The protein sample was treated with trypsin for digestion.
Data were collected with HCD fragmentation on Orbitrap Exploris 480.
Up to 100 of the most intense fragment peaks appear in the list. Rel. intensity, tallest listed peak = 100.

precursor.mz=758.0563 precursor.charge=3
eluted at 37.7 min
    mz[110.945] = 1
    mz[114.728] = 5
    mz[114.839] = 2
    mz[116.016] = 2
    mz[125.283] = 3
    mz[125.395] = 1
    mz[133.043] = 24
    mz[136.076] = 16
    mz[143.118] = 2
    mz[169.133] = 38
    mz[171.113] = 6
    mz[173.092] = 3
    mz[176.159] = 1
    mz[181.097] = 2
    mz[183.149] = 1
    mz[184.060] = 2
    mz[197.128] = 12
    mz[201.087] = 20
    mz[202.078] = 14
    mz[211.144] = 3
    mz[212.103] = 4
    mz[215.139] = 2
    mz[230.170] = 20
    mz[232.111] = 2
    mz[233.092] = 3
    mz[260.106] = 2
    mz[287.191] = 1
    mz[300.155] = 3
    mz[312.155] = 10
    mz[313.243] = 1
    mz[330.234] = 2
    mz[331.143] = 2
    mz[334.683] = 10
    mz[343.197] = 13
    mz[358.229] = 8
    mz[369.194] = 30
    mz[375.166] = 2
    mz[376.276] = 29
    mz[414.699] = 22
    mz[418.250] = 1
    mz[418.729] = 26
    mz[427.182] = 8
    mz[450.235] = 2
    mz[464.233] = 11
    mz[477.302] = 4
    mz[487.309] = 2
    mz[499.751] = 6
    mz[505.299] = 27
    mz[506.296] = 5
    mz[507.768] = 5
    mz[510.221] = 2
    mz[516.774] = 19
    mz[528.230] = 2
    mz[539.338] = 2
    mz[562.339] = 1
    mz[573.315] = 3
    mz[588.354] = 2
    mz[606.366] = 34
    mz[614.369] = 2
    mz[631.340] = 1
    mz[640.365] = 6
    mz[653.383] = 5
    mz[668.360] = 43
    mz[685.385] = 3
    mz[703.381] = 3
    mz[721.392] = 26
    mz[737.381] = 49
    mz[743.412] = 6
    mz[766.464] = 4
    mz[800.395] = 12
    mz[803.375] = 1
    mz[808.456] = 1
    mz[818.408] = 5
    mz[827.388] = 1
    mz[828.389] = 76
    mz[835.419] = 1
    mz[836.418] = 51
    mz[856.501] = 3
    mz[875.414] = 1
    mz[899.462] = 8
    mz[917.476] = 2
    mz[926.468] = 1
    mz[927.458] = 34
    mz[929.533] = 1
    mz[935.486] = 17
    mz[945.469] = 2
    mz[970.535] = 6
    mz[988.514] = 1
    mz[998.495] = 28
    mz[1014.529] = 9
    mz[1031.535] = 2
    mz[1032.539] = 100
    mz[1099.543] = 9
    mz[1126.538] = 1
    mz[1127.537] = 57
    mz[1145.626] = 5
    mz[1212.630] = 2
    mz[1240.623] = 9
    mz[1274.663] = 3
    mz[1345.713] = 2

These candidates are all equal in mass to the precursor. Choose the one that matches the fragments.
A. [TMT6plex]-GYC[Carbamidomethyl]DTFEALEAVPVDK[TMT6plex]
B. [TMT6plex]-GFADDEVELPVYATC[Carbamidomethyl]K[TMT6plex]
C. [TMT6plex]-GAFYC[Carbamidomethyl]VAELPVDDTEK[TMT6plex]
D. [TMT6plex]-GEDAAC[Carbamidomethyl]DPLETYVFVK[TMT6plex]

Option C. How many b and y ions match? 2 for A, 4 for B, 20 for C and 3 for D.

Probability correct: 99%
Marked peaks: 133.043 immonium C(cam); 136.076 immonium Y; 143.118 int VA-CO; 169.133 int PV-CO; 171.113 int VA; 173.092 int AE-CO; 183.149 int LP-CO; 197.128 int PV; 201.087 int AE; 211.144 int LP; 230.170 tag ion; 232.111 int C[Carbamidomethyl]V-CO; 260.106 int C[Carbamidomethyl]V; 287.191 b1; 300.155 int VAE; 312.155 int PVD; 330.234 a2; 331.143 int C[Carbamidomethyl]VA; 358.229 b2; 376.276 y1; 427.182 int PVDD; 477.302 a3; 487.309 y2-H2O; 505.299 b3; 507.768 y7-H2O++; 516.774 y7++; 528.230 int PVDDT; 573.315 y8++; 588.354 y3-H2O; 606.366 y3; 640.365 a4; 668.360 b4; 703.381 y4-H2O; 721.392 y4; 800.395 a5; 818.408 y5-H2O; 828.389 b5; 836.418 y5; 899.462 a6; 917.476 y6-H2O; 927.458 b6; 935.486 y6; 998.495 b7; 1014.529 y7-H2O; 1032.539 y7; 1099.543 a8; 1127.537 b8; 1145.626 y8; 1212.630 a9; 1240.623 b9; 1274.663 y9; 1345.713 y10